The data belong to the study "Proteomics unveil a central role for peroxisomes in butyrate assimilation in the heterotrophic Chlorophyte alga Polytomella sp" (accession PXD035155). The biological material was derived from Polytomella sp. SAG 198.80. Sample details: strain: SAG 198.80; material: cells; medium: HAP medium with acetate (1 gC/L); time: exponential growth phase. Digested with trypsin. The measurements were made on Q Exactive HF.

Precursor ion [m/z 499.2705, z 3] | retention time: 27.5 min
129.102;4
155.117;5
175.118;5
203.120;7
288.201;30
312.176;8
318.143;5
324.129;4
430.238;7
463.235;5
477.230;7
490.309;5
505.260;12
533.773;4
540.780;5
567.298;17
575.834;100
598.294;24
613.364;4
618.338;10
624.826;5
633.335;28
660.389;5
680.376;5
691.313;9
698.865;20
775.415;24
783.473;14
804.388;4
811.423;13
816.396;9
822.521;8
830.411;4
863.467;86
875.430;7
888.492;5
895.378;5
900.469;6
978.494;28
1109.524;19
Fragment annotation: {"y1 +R": 175.118, "y2 +L": 288.201, "y7": 783.473, "y10^2 +PNR": 575.834, "y12^2 +MD": 698.865, "a2": 203.120, "a3": 318.143}
First choice: VMDPNRPGLLDLR [very likely]
Modifications: none
Precursor mass error: -5.3 ppm
Bonds covered: 5 of 12
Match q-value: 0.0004
Stretches of unproven order: M2-D3, P4-R6, P7-D11